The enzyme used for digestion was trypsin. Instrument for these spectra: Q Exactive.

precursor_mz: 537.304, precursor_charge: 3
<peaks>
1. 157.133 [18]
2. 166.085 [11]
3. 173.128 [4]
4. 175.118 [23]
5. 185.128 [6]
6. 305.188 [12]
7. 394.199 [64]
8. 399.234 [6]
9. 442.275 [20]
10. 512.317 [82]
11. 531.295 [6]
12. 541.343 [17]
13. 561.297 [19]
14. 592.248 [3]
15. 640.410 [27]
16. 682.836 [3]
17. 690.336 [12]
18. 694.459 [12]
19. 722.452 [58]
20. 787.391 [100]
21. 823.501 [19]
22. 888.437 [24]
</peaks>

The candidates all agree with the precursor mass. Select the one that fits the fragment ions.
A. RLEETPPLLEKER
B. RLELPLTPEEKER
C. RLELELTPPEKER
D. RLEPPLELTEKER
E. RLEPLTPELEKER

B - RLELPLTPEEKER.

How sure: 0.99
Peaks accounted for: y1 (175.12), y4 (561.30), y5 (690.34), y6 (787.39), y6^2 (394.20), y7 (888.44), b3 (399.23), b4 (512.32), b5^2 (305.19), b6 (722.45), b7 (823.50), a6 (694.46), precursor-18^3 (531.30)